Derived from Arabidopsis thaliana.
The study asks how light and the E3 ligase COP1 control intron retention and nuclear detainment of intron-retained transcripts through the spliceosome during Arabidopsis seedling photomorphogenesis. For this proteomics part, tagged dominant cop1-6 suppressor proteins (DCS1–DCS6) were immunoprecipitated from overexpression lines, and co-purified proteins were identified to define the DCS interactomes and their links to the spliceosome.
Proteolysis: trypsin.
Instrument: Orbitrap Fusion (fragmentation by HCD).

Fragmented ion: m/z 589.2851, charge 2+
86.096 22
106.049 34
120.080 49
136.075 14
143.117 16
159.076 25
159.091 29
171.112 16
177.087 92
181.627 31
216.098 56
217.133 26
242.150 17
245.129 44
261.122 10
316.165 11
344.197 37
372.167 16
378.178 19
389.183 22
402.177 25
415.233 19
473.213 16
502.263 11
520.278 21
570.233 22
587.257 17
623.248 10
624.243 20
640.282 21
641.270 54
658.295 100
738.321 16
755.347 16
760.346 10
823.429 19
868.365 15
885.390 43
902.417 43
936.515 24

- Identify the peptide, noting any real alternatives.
  TNWANAPFVAS, firm

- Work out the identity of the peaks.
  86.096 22 unknown
106.049 34 y(1)
120.080 49 F immonium
136.075 14 unknown
143.117 16 int. VA-CO
159.076 25 y(2)-H2O
159.091 29 W immonium
171.112 16 int. VA
177.087 92 y(2)
181.627 31 unknown
216.098 56 b(2)
217.133 26 int. PF-CO
242.150 17 unknown
245.129 44 int. PF
261.122 10 unknown
316.165 11 int. APF
344.197 37 int. PFV
372.167 16 int. NWA
378.178 19 unknown
389.183 22 unknown
402.177 25 b(3)
415.233 19 int. APFV
473.213 16 b(4)
502.263 11 y(5)-H2O
520.278 21 y(5)
570.233 22 b(5)-NH3
587.257 17 b(5)
623.248 10 unknown
624.243 20 unknown
640.282 21 b(6)-H2O
641.270 54 b(6)-NH3
658.295 100 b(6)
738.321 16 b(7)-NH3
755.347 16 b(7)
760.346 10 unknown
823.429 19 unknown
868.365 15 unknown
885.390 43 b(8)-NH3
902.417 43 b(8)
936.515 24 unknown

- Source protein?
  Xyloglucan endotransglucosylase/hydrolase protein 4 (XTH4, Q39099), residues 212 to 222; it is shared, with other genes numbering 1.

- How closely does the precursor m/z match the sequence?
  The calculated m/z is 589.2855, so the error is -0.6 ppm.

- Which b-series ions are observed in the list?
  b2, b3, b4, b5, b6, b7 and b8.